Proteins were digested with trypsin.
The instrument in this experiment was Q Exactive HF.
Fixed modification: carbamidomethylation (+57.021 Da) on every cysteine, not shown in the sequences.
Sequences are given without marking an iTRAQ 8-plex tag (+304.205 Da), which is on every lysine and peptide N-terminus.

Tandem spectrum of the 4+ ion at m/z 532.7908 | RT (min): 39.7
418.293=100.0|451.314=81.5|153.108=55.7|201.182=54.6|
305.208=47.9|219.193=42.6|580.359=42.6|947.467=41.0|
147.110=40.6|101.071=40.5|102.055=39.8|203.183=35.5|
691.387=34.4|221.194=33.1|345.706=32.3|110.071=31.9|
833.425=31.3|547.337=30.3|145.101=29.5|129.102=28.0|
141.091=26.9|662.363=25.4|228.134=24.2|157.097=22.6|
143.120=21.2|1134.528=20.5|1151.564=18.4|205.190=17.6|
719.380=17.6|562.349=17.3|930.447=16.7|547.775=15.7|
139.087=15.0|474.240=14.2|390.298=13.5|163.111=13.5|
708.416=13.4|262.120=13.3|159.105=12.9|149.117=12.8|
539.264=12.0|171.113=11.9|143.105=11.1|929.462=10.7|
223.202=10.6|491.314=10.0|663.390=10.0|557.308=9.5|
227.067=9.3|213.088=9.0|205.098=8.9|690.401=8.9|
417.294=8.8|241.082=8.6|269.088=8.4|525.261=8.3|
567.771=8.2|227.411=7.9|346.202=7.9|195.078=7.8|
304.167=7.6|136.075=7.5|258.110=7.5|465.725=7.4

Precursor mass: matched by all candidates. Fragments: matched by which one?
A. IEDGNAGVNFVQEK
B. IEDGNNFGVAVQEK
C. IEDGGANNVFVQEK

Option: B; peptide: IEDGNNFGVAVQEK. b and y ions with a match: 8 for A, 10 for B and 7 for C.

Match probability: 0.99
Peak assignments: {"101.071": "imm(Q)", "102.055": "imm(E)", "228.134": "int GVA", "305.208": "intact tag", "345.706": "y3-H2O++", "346.202": "y3-NH3++", "390.298": "a1", "418.293": "b1", "451.314": "y1", "547.337": "b2", "562.349": "y2-H2O", "580.359": "y2", "662.363": "b3", "690.401": "y3-H2O", "691.387": "y3-NH3", "708.416": "y3", "719.380": "b4", "833.425": "b5", "929.462": "b6-H2O", "930.447": "b6-NH3", "947.467": "b6", "1134.528": "b8-NH3", "1151.564": "b8"}